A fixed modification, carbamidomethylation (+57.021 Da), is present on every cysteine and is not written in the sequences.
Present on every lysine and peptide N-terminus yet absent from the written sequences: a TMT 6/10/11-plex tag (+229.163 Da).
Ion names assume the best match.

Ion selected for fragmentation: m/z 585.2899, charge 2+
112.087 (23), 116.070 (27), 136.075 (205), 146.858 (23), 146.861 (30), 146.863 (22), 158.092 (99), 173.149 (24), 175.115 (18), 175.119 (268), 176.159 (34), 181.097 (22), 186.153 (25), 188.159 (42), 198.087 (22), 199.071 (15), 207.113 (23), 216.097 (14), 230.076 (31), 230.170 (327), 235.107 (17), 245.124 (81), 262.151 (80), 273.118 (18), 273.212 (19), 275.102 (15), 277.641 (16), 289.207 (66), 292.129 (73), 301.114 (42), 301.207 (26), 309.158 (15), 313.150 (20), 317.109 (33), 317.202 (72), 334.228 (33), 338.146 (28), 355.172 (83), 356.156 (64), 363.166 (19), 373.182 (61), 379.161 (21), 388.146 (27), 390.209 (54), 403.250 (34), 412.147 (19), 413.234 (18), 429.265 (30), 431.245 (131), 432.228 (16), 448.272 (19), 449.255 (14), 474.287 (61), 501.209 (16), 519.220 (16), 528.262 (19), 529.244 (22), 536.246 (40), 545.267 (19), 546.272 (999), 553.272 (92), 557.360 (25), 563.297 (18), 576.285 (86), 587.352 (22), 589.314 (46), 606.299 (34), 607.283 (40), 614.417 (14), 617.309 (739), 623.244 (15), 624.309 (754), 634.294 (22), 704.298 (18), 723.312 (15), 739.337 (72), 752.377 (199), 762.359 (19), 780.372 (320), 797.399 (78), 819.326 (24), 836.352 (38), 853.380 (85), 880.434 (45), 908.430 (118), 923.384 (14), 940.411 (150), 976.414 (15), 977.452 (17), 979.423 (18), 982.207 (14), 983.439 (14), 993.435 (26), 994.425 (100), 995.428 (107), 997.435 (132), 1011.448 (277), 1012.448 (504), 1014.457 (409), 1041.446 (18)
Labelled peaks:
- y1, 175.119
- y2, 262.151
- y3, 390.209
- y4, 553.272
- y5, 624.309
- y6, 739.337
- y7, 853.380
- b1, 317.202
- b2, 431.245
- b3, 546.272
- b4, 617.309
- b5, 780.372
- b6, 908.430
- y1-17, 158.092
- y2-17, 245.124
- y3-17, 373.182
- y4-17, 536.246
- y5-18, 606.299
- y5-17, 607.283
- y7-17, 836.352
- b2-18, 413.234
- b3-18, 528.262
- b3-17, 529.244
- b5-18, 762.359
- b7-18, 977.452
- a1, 289.207
- a2, 403.250
- a4, 589.314
- a5, 752.377
- a6, 880.434
- parent-18^2, 576.285
- internal-QS-18, 198.087
- internal-AY-28, 207.113
- internal-QS, 216.097
- internal-ND, 230.076
- internal-AY, 235.107
- internal-YQ, 292.129
- internal-NDA, 301.114
- internal-AYQ, 363.166
- internal-YQS, 379.161
- imm(R-17), 112.087
- imm(Y), 136.075
- tag ion, 230.170
Peptide candidates:
1. SNDAYQSR, probability 0.99
Elemental formula: C45[13C]4H77N14[15N]O18 | Calculated mass: 1168.5676 Da | Matched intensity: 65% | Backbone bonds with an ion: 7 of 7 | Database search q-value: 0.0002 | Protein: Cystatin-C (CST3, P01035) | Protein's organism: Bos taurus | Precursor neutral mass: 1168.565 Da

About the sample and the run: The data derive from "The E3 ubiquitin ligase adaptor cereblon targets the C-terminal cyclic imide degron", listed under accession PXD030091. The study's record names Homo sapiens and Bos taurus. Sample conditions: strain: MM.1S; material: cells. Proteins were digested with trypsin. Data were collected with HCD fragmentation on Orbitrap Fusion Lumos.